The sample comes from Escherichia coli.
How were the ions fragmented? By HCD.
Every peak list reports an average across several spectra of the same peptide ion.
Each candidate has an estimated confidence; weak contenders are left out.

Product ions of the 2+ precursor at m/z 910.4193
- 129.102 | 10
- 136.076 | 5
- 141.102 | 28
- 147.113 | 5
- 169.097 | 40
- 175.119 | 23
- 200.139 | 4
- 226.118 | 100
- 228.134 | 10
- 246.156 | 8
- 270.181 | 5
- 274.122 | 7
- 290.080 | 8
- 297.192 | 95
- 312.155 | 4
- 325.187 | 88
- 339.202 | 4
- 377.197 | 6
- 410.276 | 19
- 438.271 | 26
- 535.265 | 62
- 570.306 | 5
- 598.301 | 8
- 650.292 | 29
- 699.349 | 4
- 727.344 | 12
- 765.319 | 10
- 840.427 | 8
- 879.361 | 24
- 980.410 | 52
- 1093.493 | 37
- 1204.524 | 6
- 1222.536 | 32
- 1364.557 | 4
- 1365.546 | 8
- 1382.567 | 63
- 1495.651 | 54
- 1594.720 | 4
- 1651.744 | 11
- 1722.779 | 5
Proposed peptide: PAGVLC(cam)ELTNDDGTMAR
Confidence: confident
Other possibilities: none close
Share of listed intensity explained: 96%
Protein match: 3,4-dihydroxy-2-butanone 4-phosphate synthase (ribB, P0A7J0)
Location: 168-184
Species: Escherichia coli
Order not shown by the fragments: G13-T14
Marked peaks:
- 129.102 | 10 none
- 136.076 | 5 none
- 141.102 | 28 a2
- 147.113 | 5 none
- 169.097 | 40 b2
- 175.119 | 23 y1
- 200.139 | 4 none
- 226.118 | 100 b3
- 228.134 | 10 int. AGV
- 246.156 | 8 y2
- 270.181 | 5 int. GVL
- 274.122 | 7 int. LC(cam)
- 290.080 | 8 int. C(cam)E
- 297.192 | 95 a4
- 312.155 | 4 none
- 325.187 | 88 b4
- 339.202 | 4 none
- 377.197 | 6 y3
- 410.276 | 19 a5
- 438.271 | 26 b5
- 535.265 | 62 y5
- 570.306 | 5 a6
- 598.301 | 8 b6
- 650.292 | 29 y6
- 699.349 | 4 a7
- 727.344 | 12 b7
- 765.319 | 10 y7
- 840.427 | 8 b8
- 879.361 | 24 y8
- 980.410 | 52 y9
- 1093.493 | 37 y10
- 1204.524 | 6 y11-H2O
- 1222.536 | 32 y11
- 1364.557 | 4 y12-H2O
- 1365.546 | 8 y12-NH3
- 1382.567 | 63 y12
- 1495.651 | 54 y13
- 1594.720 | 4 y14
- 1651.744 | 11 y15
- 1722.779 | 5 y16